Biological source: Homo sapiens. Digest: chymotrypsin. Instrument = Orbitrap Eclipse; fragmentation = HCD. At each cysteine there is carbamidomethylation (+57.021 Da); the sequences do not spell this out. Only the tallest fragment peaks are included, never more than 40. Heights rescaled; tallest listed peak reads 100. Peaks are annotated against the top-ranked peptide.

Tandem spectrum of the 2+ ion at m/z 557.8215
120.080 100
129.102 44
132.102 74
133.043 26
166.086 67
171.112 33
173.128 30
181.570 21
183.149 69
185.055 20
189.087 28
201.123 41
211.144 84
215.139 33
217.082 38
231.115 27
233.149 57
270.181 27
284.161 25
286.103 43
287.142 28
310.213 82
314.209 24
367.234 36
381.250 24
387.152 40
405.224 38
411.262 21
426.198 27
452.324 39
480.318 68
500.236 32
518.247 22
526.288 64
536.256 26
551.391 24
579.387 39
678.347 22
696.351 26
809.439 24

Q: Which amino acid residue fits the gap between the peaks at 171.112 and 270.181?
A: Observed 99.069, residue mass 99.068, matched to valine (V).

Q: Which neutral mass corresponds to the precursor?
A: Neutral mass = 2 × (m/z − 1.00728) = 1113.628 Da.

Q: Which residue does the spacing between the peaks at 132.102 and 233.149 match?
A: With a residue mass of 101.048, threonine (T) matches the gap of 101.047.

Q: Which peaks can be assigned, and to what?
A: y1 = 132.10, y2 = 233.15, y5 = 536.26, b2 = 171.11, b3 = 270.18, b4 = 367.23, b5 = 480.32, b6 = 579.39, y2-H2O = 215.14, y5-H2O = 518.25, a5 = 452.32, a6 = 551.39, int VPI = 310.21, int IVT = 314.21, int PIVT = 411.26, int PIVTD = 526.29

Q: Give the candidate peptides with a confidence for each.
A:
1. LGVPIVTDSTL (0.99)

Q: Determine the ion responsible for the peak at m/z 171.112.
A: m/z 171.112 is labelled b2, which refers to the first 2 residues (LG), charge 1+.

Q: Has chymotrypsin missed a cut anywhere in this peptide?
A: n = 1; after L1.

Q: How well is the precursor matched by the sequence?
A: theoretical_mz=557.8213; error=+0.3 ppm.

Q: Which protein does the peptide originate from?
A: Syntaxin-binding protein 1 (STXBP1, P61764), residues 446 to 456.